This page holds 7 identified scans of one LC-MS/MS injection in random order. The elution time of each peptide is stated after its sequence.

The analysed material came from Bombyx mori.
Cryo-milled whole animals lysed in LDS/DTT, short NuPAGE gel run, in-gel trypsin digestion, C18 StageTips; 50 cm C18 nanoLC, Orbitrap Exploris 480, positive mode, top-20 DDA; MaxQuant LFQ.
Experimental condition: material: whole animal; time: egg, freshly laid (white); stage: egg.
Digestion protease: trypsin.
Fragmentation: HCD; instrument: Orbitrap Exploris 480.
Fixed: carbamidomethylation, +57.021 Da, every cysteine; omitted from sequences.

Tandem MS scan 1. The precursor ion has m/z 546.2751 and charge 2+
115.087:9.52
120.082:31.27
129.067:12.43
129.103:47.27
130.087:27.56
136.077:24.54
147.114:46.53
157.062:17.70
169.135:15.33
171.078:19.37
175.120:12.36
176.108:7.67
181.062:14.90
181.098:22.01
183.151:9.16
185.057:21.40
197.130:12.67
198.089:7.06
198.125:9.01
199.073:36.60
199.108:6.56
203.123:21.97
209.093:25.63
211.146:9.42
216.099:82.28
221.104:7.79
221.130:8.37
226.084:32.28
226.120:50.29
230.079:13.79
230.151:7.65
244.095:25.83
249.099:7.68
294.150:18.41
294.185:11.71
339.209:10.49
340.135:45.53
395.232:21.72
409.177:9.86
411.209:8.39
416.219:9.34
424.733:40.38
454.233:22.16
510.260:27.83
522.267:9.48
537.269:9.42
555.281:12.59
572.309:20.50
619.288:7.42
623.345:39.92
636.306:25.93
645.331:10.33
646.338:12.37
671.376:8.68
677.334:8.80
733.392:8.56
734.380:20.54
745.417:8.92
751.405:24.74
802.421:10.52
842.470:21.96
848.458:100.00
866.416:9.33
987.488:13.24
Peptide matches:
1. NEPQIDTFK: confident, 99%
Annotated peaks: 120.082 imm(F); 129.103 y1-18; 130.087 y1-17; 147.114 y1; 198.125 int(PQ-28); 216.099 a2; 226.084 b2-18; 226.120 int(PQ); 244.095 b2; 294.185 y2; 395.232 y3; 416.219 y7-17^2+; 424.733 y7^2+; 454.233 int(PQID); 510.260 y4; 537.269 p-18^2+; 555.281 int(PQIDT); 623.345 y5; 733.392 y6-18; 734.380 y6-17; 751.405 y6; 848.458 y7
Recorded at 55.6 min

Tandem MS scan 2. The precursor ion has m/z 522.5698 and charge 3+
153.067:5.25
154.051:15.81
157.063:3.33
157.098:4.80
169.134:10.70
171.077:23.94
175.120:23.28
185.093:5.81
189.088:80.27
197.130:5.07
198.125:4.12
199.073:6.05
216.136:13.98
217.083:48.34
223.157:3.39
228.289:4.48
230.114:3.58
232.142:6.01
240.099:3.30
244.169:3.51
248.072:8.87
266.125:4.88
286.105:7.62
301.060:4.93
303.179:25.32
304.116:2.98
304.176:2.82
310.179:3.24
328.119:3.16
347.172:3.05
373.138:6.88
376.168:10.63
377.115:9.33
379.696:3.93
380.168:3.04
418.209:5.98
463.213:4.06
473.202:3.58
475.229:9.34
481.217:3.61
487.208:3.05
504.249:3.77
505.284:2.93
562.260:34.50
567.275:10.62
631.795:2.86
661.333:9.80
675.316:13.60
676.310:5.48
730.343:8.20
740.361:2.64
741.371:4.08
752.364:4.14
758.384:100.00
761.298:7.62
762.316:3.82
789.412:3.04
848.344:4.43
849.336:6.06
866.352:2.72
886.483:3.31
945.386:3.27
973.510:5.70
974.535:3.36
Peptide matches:
1. SESECSKPVSGDAGR: confident, 99%
Annotated peaks: 169.134 int(PV-28); 175.120 y1; 189.088 a2; 197.130 int(PV); 198.125 int(SK-18); 199.073 b2-18; 216.136 int(SK); 217.083 b2; 232.142 y2; 248.072 int(CS); 286.105 b3-18; 303.179 y3; 304.116 b3; 376.168 int(CSK); 377.115 int(SEC); 379.696 y8^2+; 418.209 y4; 475.229 y5; 562.260 y6; 567.275 y11^2+; 631.795 y12^2+; 661.333 y7; 675.316 y13^2+; 758.384 y8; 886.483 y9; 973.510 y10
Recorded at 19.7 min

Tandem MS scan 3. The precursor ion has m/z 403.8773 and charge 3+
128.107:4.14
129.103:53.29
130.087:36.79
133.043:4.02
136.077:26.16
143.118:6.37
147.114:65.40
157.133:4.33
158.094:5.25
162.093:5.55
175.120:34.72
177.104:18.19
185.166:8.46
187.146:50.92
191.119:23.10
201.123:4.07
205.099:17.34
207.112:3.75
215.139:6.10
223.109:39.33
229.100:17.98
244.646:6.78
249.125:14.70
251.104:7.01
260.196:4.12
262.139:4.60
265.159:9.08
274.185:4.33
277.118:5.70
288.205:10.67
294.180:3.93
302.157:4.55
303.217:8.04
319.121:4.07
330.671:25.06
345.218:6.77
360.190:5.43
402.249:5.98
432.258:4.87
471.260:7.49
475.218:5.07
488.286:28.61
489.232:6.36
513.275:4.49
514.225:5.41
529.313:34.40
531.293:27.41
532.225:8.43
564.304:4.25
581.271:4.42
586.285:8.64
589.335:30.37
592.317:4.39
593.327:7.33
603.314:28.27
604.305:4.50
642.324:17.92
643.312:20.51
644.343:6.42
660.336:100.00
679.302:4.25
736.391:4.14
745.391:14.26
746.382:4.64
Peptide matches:
1. TLSYTDPEKR: confident, 99%
Annotated peaks: 136.077 imm(Y); 158.094 y1-17; 175.120 y1; 187.146 a2; 215.139 b2; 265.159 y4^2+; 303.217 y2; 432.258 y3; 529.313 y4; 644.343 y5; 745.391 y6
Recorded at 38.6 min

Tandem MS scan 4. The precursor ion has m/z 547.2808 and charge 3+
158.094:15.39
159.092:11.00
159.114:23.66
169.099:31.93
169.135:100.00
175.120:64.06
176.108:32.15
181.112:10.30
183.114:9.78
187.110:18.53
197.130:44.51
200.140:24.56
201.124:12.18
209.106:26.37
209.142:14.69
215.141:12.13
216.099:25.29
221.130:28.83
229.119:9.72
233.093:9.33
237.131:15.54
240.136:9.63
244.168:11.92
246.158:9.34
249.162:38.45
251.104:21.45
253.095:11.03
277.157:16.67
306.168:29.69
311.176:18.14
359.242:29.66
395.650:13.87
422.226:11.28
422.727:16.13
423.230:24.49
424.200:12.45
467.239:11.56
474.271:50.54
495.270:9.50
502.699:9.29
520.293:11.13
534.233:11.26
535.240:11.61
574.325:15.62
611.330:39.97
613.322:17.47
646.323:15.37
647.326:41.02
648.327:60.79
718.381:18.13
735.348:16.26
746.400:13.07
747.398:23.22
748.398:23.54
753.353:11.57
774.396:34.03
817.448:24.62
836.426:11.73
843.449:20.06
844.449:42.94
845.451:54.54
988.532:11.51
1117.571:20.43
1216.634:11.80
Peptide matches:
1. TNAHVETLYHDIAR: confident, 99%
Annotated peaks: 158.094 y1-17; 175.120 y1; 216.099 b2; 246.158 y2; 306.168 y5^2+; 359.242 y3; 424.200 b4; 474.271 y4; 611.330 y5; 735.348 b7-18; 753.353 b7; 774.396 y6; 988.532 y8; 1117.571 y9; 1216.634 y10
Recorded at 60.0 min

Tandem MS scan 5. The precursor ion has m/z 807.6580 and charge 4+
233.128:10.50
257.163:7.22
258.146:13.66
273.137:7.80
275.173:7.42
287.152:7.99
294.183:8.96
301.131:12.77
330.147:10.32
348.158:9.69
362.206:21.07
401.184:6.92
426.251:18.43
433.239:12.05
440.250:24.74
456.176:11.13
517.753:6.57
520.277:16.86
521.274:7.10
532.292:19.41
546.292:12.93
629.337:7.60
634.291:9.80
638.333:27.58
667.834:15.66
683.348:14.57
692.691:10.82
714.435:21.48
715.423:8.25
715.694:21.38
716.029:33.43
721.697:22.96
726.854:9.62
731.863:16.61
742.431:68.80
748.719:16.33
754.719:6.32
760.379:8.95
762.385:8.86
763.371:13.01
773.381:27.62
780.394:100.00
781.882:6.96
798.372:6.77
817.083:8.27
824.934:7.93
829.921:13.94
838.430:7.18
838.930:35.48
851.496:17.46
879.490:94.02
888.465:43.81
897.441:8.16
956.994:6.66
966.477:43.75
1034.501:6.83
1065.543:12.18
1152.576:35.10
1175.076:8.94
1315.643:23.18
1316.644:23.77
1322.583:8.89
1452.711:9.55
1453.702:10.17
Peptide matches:
1. FRVEPLHPDQDQTLVHYSVWPYSASQK: confident, 99%
Annotated peaks: 257.163 y2-18; 258.146 y2-17; 273.137 int(HY-28); 275.173 y2; 287.152 b2-17; 301.131 int(HY); 330.147 int(PYS-18); 348.158 int(PYS); 362.206 y3; 433.239 y4; 440.250 b7^2+; 456.176 int(PDQD); 520.277 y5; 532.292 b4; 546.292 b9^2+; 634.291 int(PYSASQ); 638.333 b16^3+; 667.834 b11^2+; 692.691 b17^3+; 714.435 a6; 721.697 b18^3+; 726.854 y12^2+; 731.863 b12^2+; 742.431 b6; 754.719 b19^3+; 762.385 y7-18; 763.371 y7-17; 773.381 b13-18^2+; 780.394 y7; 829.921 b14-18^2+; 838.930 b14^2+; 851.496 a7; 879.490 b7; 888.465 b15^2+; 956.994 b16^2+; 966.477 y8; 1065.543 y9; 1152.576 y10; 1175.076 y20^2+; 1315.643 y11; 1316.644 b11-18; 1452.711 y12; 1453.702 y12 M+1
Recorded at 94.8 min

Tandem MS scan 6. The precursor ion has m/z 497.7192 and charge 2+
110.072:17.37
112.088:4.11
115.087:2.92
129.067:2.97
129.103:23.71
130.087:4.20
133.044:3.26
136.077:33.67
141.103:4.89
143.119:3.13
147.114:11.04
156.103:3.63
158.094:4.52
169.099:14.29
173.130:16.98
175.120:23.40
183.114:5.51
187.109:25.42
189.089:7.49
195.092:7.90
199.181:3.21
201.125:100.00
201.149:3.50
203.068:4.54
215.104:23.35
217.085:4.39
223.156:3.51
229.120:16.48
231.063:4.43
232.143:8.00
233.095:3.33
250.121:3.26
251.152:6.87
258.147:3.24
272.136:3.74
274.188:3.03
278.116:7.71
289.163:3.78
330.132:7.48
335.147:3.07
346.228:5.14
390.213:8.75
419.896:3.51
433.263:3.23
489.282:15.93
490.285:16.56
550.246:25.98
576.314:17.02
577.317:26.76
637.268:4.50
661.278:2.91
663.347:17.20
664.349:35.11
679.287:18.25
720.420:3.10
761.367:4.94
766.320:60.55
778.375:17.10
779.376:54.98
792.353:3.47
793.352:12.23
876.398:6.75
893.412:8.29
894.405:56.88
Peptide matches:
1. DLSECTNR: confident, 99%
Annotated peaks: 112.088 imm(R-17); 133.044 imm(C(cam)); 158.094 y1-17; 175.120 y1; 201.125 a2; 229.120 b2; 272.136 y2-17; 289.163 y2; 390.213 y3; 550.246 y4; 661.278 y5-18; 679.287 y5; 766.320 y6
Recorded at 25.2 min

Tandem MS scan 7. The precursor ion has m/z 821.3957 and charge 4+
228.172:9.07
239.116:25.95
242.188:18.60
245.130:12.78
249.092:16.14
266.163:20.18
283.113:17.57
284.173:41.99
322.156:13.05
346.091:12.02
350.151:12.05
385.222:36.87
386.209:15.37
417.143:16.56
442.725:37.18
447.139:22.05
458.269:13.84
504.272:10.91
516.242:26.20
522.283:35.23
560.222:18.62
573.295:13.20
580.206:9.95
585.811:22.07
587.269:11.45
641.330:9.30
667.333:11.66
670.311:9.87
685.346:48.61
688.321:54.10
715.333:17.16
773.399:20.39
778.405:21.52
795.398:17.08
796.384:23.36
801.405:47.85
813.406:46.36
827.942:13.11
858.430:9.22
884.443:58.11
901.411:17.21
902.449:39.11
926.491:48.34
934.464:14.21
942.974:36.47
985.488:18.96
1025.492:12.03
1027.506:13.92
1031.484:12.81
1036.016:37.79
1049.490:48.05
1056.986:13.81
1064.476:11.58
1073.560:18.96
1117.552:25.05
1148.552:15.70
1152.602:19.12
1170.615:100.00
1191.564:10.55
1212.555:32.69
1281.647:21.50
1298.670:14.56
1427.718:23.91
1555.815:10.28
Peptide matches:
1. KITDDDLTM[Oxidation]YWDDVKEQPFLQYHTHK: confident, 99%
Annotated peaks: 228.172 int(VK); 239.116 int(HT); 242.188 b2; 245.130 int(PF); 249.092 int(TM[Oxidation]); 266.163 y2-18; 284.173 y2; 322.156 int(YW-28); 346.091 int(DDD); 350.151 int(YW); 385.222 y3; 386.209 int(KEQ); 417.143 int(WDD); 442.725 b8-18^2+; 447.139 int(TDDD); 458.269 b4; 504.272 y4-18; 516.242 b9-18^2+; 522.283 y4; 573.295 b5; 580.206 int(YWDD); 585.811 y9^2+; 641.330 y10-17^2+; 667.333 y5-18; 670.311 b6-18; 685.346 y5; 688.321 b6; 778.405 y12^2+; 795.398 y6-18; 796.384 y6-17; 801.405 b7; 813.406 y6; 827.942 y13^2+; 884.443 b8-18; 902.449 b8; 926.491 y7; 934.464 y15-17^2+; 942.974 y15^2+; 985.488 b9-64; 1027.506 y16-17^2+; 1031.484 b9-18; 1036.016 y16^2+; 1049.490 b9; 1056.986 b17^2+; 1073.560 y8; 1117.552 y17^2+; 1148.552 b10-64; 1152.602 y9-18; 1170.615 y9; 1212.555 b10; 1281.647 y10-17; 1298.670 y10; 1427.718 y11; 1555.815 y12
Recorded at 99.4 min